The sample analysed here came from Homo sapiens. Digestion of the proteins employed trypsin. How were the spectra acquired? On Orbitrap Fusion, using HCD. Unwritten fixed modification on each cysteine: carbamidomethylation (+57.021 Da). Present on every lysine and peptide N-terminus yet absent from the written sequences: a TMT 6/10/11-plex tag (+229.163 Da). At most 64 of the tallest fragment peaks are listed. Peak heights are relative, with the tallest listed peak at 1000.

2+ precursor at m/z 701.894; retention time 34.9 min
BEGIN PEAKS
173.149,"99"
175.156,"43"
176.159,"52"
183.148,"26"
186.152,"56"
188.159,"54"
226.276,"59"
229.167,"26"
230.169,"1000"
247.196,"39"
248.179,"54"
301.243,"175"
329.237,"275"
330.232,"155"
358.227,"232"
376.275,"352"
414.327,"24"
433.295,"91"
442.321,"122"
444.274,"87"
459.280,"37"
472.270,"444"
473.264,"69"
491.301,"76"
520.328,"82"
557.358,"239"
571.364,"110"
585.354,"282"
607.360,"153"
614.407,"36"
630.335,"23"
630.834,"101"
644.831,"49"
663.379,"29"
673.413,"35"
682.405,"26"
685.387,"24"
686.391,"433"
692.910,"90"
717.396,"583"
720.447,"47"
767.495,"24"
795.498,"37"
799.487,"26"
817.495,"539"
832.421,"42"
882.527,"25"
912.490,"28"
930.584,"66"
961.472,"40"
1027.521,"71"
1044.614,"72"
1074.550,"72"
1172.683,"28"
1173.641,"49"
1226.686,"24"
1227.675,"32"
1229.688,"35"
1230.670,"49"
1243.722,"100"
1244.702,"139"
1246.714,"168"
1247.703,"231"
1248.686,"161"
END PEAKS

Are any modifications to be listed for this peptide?
No reportable modification.

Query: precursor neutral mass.
Neutral mass = 2 × (m/z − 1.00728) = 1401.773 Da.

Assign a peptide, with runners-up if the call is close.
VIEDPEDK - 0.99

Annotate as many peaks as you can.
tag ion 230.169
a1 301.243
b1 329.237
y1 376.275
a2 414.327
b2 442.321
y2 491.301
b3 571.364
b4 686.391
y4 717.396
y5 832.421
b6 912.490
y6 961.472
b7 1027.521
y7 1074.550

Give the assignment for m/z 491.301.
It is y2 at m/z 491.301: the last 2 residues (DK), charge 1+.

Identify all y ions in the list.
y1, y2, y4, y5, y6 and y7.